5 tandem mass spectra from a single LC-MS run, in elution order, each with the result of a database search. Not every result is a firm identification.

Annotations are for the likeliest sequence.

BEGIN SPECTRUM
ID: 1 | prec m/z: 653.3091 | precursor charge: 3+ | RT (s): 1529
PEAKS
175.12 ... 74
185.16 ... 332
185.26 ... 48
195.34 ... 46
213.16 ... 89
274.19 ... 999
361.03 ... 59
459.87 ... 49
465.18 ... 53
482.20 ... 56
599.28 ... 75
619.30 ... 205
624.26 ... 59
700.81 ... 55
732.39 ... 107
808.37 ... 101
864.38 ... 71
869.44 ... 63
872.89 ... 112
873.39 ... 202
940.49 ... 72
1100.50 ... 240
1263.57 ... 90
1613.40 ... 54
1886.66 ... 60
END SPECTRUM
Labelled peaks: {"y1+": 175.12, "a2+": 185.16, "b2+": 213.16, "y2+": 274.19, "y5+": 619.30, "y11++": 700.81, "y6+": 732.39, "y13++": 808.37, "y14-NH3++": 864.38, "y7+": 869.44, "y14++": 872.89, "y14++ 13C": 873.39, "y8+": 940.49, "y9+": 1100.50, "y10+": 1263.57}
Likeliest peptide: IVETNHYC[+57.0215]AHLTEDVR isolated at M+1
ID confidence: 90%
Other contenders: IVETN[+0.9840]HYC[+57.0215]AHLTEDVR (5%)
The extra dalton could be deamidation or an isotope peak.

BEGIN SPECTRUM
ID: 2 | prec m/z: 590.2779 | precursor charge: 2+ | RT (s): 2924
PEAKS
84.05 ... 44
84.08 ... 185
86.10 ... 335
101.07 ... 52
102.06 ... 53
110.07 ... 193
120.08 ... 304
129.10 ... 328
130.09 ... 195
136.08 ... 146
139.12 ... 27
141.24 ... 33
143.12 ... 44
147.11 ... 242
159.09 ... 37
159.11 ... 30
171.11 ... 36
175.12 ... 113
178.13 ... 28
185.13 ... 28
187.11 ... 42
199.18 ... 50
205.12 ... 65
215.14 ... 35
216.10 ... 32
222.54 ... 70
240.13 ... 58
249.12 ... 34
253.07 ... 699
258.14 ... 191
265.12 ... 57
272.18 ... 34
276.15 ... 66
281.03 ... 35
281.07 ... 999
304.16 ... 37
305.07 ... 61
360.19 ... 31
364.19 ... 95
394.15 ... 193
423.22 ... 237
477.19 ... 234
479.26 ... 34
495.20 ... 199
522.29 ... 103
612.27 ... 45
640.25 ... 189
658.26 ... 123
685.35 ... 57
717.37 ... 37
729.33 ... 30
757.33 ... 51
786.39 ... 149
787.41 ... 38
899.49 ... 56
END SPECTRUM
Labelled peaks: {"imm(E-H2O)": 84.05, "imm(K-NH3)": 84.08, "imm(L/I)": 86.10, "imm(E)": 102.06, "imm(H)": 110.07, "imm(F)": 120.08, "y1-H2O+": 129.10, "y1-NH3+": 130.09, "imm(Y)": 136.08, "y1+": 147.11, "LT internal": 215.14, "a2+": 253.07, "y2-H2O+": 258.14, "TY internal": 265.12, "y2+": 276.15, "b2+": 281.07, "TYV internal": 364.19, "b3+": 394.15, "y3+": 423.22, "b4-H2O+": 477.19, "b4+": 495.20, "y4+": 522.29, "b5-H2O+": 640.25, "b5+": 658.26, "y5+": 685.35, "b6+": 757.33, "y6+": 786.39, "y7+": 899.49}
Likeliest peptide: C[+39.9949]HLTYVFEK
ID confidence: 75%
Other contenders: other (25%)

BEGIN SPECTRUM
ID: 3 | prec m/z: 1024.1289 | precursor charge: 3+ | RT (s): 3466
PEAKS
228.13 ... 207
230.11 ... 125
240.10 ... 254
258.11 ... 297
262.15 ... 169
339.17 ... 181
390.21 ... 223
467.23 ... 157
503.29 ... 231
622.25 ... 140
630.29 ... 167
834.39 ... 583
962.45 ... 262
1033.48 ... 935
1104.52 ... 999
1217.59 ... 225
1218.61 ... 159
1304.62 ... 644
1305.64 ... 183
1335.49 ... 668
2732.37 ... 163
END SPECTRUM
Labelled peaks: {"QV internal": 228.13, "a2+": 230.11, "b2-H2O+": 240.10, "b2+": 258.11, "y2+": 262.15, "b3-H2O+": 339.17, "y3+": 390.21, "b4-H2O+": 467.23, "y4+": 503.29, "b5-H2O+": 630.29, "y7+": 834.39, "y8+": 962.45, "y9+": 1033.48, "y10+": 1104.52}
Likeliest peptide: EQVQYEEDDAESTQLSLAAQTDDIQSR isolated at M+1
ID confidence: 85%
Other contenders: EQVQYEEDDAESTQ[+0.9840]LSLAAQTDDIQSR (5%)
The extra dalton could be deamidation or an isotope peak.

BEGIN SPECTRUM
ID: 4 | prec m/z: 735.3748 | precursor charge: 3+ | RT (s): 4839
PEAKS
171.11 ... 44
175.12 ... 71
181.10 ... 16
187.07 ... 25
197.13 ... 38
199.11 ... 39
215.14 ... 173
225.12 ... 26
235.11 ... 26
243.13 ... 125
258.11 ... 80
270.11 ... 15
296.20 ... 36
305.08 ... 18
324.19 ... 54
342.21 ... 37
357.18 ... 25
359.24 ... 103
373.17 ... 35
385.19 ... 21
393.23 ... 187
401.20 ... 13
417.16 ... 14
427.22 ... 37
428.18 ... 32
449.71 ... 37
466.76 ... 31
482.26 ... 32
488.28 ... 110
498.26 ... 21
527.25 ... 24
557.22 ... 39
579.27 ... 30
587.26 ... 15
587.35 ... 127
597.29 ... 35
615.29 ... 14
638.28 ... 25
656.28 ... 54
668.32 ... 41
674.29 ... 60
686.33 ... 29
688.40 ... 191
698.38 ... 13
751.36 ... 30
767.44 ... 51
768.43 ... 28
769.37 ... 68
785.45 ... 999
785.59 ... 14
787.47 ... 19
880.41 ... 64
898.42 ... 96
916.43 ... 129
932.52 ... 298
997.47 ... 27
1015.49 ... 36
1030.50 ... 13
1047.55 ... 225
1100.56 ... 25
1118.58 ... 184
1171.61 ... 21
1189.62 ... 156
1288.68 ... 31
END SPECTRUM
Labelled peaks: no assignments
Likeliest peptide: unassigned

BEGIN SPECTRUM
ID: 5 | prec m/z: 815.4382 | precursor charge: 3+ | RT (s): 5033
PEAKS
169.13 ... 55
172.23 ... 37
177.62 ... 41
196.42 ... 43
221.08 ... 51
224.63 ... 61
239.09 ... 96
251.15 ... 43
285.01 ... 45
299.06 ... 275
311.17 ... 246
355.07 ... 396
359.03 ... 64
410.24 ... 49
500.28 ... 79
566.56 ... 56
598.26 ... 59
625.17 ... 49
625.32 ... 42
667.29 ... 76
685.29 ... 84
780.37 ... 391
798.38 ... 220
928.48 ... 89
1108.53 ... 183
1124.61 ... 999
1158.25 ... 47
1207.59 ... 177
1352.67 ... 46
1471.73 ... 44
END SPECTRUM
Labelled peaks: {"a2+": 251.15, "PVN internal": 311.17, "PVNV internal": 410.24, "y4+": 500.28, "b5+": 598.26, "b6-H2O+": 667.29, "b6+": 685.29, "b7-H2O+": 780.37, "b7+": 798.38, "y8+": 928.48, "b10+": 1108.53, "y10+": 1124.61, "b11+": 1207.59}
Likeliest peptide: [+27.9949]-HLGFDSIPVNVIPVTQAQPVER
ID confidence: 25%
Other contenders: other (75%)

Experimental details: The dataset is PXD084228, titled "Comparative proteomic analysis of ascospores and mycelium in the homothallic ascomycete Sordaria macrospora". Species sampled: Sordaria macrospora. Sample conditions: genotype: wild type; medium: SWG medium. Protease: trypsin. Recorded with HCD fragmentation (instrument: Q Exactive HF).